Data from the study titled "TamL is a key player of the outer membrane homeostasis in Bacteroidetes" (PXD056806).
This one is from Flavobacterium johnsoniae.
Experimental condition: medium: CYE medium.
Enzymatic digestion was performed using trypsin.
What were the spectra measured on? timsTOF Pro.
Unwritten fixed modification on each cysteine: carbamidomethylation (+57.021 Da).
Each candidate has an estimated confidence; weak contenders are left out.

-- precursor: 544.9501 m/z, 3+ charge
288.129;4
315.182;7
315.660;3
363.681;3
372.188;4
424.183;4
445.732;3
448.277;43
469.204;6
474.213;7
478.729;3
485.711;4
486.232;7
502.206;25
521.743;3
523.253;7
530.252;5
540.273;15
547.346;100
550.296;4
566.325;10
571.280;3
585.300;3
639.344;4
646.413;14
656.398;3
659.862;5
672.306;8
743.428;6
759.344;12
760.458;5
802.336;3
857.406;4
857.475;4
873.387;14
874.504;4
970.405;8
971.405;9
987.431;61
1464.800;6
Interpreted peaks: 448.277 y4; 547.346 y5; 646.413 y6; 760.458 y7; 874.504 y8; 566.325 y10++; 1464.800 y12; 502.206 b4; 315.660 b5++; 759.344 b6; 873.387 b7; 987.431 b8; 743.428 y7-NH3; 857.475 y8-NH3; 970.405 b8-NH3; 485.711 b8-NH3++; 288.129 a3; 474.213 a4; 315.182 internal WK; 372.188 internal KEN; 486.232 internal KENN; 971.405 b8-NH3 13C
Suggested sequence: (pyro)-EGFWKENNVVTSLK - 0.75
Neutral mass: 1631.828 Da